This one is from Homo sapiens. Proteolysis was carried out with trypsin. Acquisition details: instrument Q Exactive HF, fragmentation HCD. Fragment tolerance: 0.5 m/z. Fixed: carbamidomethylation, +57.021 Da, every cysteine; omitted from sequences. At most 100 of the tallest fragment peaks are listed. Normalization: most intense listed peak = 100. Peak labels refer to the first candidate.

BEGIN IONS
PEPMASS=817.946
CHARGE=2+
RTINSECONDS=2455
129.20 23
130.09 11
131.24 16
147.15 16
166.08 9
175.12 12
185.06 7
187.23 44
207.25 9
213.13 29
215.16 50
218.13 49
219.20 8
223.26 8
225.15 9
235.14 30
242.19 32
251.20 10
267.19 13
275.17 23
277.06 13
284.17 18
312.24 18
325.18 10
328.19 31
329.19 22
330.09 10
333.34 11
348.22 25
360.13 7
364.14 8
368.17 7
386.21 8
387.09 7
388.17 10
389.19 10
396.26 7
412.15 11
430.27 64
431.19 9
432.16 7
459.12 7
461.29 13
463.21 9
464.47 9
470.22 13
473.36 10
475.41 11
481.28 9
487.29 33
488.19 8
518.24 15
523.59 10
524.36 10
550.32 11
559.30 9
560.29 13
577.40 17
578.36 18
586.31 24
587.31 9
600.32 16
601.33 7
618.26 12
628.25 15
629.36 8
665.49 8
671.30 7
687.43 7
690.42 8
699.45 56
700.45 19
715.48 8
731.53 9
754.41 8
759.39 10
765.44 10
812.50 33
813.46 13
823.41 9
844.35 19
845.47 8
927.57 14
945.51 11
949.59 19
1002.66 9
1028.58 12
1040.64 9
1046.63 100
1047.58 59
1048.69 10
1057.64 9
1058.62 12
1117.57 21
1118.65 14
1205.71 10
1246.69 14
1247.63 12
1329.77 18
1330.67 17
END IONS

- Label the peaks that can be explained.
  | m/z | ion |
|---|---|
| 147.15 | y1 +K |
| 218.13 | y2 +A |
| 430.27 | y4 +PD |
| 577.40 | y5 +F |
| 690.42 | y6 +I |
| 396.26 | y7++ +T |
| 1057.64 | y9 +HE |
| 215.16 | b2 +TI |
| 328.19 | b3 +I |
| 578.36 | b5 +IH |
| 715.48 | b6 +H |
| 945.51 | b8 +ET |
| 1058.62 | b9 +I |
| 1205.71 | b10 +F |
| 559.30 | y5-H2O |
| 927.57 | b8-H2O |
| 1040.64 | b9-H2O |
| 187.23 | a2 |
| 550.32 | a5 |
| 687.43 | a6 |
| 560.29 | b5-H2O or y5-NH3 |
| 431.19 | y4 iso1 |

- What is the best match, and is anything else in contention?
  TIIIHHETIFPDAK (prob. 99%)

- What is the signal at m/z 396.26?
  m/z 396.26 corresponds to y7++, i.e. the last 7 residues (TIFPDAK), charge 2+.

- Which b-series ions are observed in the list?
  b2, b3, b5, b6, b8, b9 and b10.

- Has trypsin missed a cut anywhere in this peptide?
  There are none.